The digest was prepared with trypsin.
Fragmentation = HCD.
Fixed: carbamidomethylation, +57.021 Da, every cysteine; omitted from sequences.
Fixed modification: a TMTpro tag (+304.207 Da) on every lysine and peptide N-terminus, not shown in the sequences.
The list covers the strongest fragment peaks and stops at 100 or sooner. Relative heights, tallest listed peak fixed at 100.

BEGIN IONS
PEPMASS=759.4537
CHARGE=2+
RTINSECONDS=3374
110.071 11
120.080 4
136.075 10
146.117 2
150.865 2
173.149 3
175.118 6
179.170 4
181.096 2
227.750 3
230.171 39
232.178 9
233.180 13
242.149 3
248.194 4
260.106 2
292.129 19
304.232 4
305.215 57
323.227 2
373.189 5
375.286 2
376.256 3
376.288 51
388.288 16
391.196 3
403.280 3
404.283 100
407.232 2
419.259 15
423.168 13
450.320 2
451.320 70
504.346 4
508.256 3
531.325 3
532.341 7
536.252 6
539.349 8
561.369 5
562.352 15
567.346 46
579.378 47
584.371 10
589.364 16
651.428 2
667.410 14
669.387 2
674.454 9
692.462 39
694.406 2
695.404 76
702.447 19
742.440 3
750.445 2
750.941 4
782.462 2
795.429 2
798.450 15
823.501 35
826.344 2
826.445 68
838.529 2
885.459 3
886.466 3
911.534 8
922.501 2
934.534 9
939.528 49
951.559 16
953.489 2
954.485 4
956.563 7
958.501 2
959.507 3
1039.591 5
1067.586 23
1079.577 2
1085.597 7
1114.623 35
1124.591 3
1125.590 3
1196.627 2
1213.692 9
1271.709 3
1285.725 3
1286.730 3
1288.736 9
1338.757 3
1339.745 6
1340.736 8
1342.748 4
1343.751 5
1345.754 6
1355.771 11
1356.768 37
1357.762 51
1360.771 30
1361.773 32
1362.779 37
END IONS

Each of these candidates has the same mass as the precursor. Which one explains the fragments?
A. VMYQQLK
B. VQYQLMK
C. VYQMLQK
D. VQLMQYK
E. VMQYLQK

The answer is C. In terms of matched b and y ions, the counts are 7 for A, 7 for B, 12 for C, 6 for D and 8 for E.

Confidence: 99%
Fragment matches:
imm. Y	136.075
internal LQ	242.149
internal QM	260.106
internal YQ	292.129
whole tag	305.215
internal QML	373.189
a1	376.288
b1	404.283
internal YQM	423.168
y1	451.320
internal YQML	536.252
a2	539.349
y2-H2O	561.369
y2-NH3	562.352
b2	567.346
y2	579.378
a3	667.410
y3-H2O	674.454
y3	692.462
b3	695.404
prec-H2O++	750.445
prec-NH3++	750.941
a4	798.450
y4	823.501
b4	826.445
a5	911.534
b5-NH3	922.501
y5-NH3	934.534
b5	939.528
y5	951.559
a6	1039.591
b6	1067.586
y6	1114.623